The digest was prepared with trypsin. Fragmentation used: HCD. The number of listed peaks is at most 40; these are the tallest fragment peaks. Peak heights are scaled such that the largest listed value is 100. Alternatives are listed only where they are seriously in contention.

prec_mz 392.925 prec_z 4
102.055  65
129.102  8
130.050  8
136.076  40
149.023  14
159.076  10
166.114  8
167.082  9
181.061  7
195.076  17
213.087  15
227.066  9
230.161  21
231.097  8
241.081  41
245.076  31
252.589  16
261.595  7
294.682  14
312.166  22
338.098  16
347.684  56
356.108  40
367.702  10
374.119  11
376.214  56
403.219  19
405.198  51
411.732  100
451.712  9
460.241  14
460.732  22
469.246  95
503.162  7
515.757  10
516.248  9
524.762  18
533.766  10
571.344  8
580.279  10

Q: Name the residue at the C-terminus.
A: K, lysine.

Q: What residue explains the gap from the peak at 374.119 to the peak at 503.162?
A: A gap of 129.043 fits glutamate (E), residue mass 129.043.

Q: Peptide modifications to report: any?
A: None.

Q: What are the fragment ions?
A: 230.161 [y3++ +RRK], 294.682 [y4++ +E], 376.214 [y5++ +Y], 411.732 [y6++ +A], 469.246 [y7++ +D], 533.766 [y8++ +E], 374.119 [b3 +EED], 503.162 [b4 +E], 129.102 [y1-H2O], 367.702 [y5-NH3++], 403.219 [y6-NH3++], 460.241 [y7-H2O++], 460.732 [y7-NH3++], 524.762 [y8-H2O++], 241.081 [b2-H2O], 356.108 [b3-H2O], 102.055 [a1], 231.097 [a2], 227.066 [internal ED-H2O], 245.076 [internal ED], 136.076 [immonium Y]

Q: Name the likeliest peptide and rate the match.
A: EEDEEDAYERRK, 99%

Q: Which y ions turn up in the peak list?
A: y3, y4, y5, y6, y7 and y8.

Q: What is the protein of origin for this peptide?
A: RNA-binding protein 25 (RBM25, P49756), residues 434 to 445.